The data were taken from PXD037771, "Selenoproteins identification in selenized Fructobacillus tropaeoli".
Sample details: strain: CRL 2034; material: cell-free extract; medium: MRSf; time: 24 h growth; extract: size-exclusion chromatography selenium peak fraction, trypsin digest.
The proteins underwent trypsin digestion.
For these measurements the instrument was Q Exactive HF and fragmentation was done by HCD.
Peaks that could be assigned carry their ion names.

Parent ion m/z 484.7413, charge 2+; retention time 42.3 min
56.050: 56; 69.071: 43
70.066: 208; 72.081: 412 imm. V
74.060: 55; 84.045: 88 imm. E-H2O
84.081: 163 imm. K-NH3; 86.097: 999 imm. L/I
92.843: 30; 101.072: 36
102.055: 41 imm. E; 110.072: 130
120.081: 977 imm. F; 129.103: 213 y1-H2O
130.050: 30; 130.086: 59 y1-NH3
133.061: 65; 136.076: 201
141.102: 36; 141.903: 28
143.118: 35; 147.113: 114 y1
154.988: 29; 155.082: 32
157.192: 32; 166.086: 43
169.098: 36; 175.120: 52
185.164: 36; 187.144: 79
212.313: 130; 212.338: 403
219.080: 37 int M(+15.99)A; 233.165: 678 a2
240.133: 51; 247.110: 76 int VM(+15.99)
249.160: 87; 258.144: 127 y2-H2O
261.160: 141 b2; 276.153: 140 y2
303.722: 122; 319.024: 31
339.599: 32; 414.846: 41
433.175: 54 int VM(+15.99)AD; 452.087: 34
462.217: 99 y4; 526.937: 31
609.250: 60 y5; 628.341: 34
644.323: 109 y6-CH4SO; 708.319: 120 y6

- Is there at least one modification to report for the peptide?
  Yes. Modification list: oxidation on M4.

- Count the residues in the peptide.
  The peptide is 8 residues long.

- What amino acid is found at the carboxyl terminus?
  K (lysine).

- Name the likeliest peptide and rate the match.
  FIVM(+15.99)ADEK
Estimated confidence: confident

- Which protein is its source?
  Translation initiation factor IF-2 (infB, A0ABM9MM95), residues 574 to 581.